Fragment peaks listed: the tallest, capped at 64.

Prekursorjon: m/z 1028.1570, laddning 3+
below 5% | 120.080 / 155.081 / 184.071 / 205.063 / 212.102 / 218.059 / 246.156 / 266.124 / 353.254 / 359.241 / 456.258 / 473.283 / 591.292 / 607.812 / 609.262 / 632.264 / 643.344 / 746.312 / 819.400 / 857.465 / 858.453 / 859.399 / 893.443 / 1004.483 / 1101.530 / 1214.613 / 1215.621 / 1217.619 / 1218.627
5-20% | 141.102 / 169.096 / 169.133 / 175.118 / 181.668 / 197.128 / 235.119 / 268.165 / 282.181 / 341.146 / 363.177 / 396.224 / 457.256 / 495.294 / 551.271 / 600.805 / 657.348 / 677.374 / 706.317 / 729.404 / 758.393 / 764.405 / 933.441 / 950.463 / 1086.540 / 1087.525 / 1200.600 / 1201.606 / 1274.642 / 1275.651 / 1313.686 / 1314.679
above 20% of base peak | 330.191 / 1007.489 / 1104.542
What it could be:
1) VPALNPHQIDDLMM[+15.9949]GC[+57.0215]GLPGGESGFNIAR, 0.65
2) VPALNPHQIDDLM[+15.9949]MGC[+57.0215]GLPGGESGFNIAR, 0.35
Same sequence; the site is what is uncertain.
Species: Mycobacterium tuberculosis
Ion assignments (top candidate):
1104.542 y11
1007.489 y10
764.405 y7
950.463 y9
600.805 b11++
175.118 y1
706.317 internal-PHQIDD
1087.525 y11-NH3
1201.606 b11 isotope
235.119 internal-PH
1275.651 y13 isotope
396.224 internal-PALN
169.096 internal-PA
341.146 internal-PGGE
1314.679 b12 isotope
282.181 internal-PAL
1086.540 y11-H2O
1200.600 b11
677.374 y6
197.128 b2
268.165 b3
495.294 b5
1274.642 y13
363.177 internal-PHQ
169.133 a2
933.441 y9-NH3
657.348 b12++
1313.686 b12
729.404 b7
141.102 internal-PA-CO
120.080 F immonium
205.063 internal-M[+15.9949]G
246.156 y2
857.465 b8
212.102 internal-NP
893.443 y8
155.081 internal-PG
591.292 internal-PHQID
266.124 internal-HQ
456.258 y4-NH3
359.241 y3
218.059 internal-GC[+57.0215]
1218.627 y12 isotope
473.283 y4
1217.619 y12

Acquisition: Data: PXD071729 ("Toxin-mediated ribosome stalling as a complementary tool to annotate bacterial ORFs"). Sample origin: Mycobacterium tuberculosis H37Rv. Protease for the digest: trypsin. The data come from Orbitrap Eclipse.